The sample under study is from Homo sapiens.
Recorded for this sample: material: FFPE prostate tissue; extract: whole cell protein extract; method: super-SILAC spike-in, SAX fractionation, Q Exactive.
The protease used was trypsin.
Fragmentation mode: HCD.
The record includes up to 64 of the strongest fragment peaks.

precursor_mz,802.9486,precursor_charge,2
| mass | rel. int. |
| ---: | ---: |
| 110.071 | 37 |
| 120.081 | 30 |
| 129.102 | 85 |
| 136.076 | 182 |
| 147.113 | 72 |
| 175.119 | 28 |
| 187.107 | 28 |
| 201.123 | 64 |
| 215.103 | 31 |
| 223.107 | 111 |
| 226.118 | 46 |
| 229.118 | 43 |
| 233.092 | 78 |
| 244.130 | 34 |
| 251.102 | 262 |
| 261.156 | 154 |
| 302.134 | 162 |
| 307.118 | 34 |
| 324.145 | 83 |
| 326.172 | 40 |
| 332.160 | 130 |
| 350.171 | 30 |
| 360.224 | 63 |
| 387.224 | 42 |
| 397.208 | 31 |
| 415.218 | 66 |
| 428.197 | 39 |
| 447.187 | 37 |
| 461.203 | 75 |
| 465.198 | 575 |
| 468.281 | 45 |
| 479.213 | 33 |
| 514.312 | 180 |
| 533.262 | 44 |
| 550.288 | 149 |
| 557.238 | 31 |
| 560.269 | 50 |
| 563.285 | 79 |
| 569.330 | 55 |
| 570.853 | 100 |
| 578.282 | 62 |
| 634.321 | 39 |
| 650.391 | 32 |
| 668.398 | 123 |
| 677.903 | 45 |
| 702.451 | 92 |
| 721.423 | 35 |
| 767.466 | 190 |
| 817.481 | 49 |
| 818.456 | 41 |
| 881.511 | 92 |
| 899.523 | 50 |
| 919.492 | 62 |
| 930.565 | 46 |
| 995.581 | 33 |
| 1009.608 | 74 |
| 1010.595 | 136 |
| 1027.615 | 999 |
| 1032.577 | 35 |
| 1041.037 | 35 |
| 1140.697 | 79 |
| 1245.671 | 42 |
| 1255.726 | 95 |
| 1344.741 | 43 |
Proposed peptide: YSVDLPLFVQKAPK
Match confidence: low, 55%
Other possibilities: YSVDLLPFVQKAPK, very low, 20%
Peak annotations for the leading candidate: 120.081 [imm(F)], 129.102 [y1-H2O], 136.076 [imm(Y)], 147.113 [y1], 187.107 [int SV], 201.123 [int DL-CO], 223.107 [a2], 229.118 [int DL], 233.092 [b2-H2O], 251.102 [b2], 261.156 [int LF], 302.134 [int SVD], 332.160 [b3-H2O], 350.171 [b3], 360.224 [int LFV], 447.187 [b4-H2O], 465.198 [b4], 514.312 [y9²⁺], 560.269 [b5-H2O], 570.853 [y10²⁺], 578.282 [b5], 677.903 [y12²⁺], 721.423 [y13²⁺], 817.481 [y7], 930.565 [y8], 1010.595 [y9-NH3], 1027.615 [y9], 1140.697 [y10], 1255.726 [y11], 1344.741 [b12-NH3]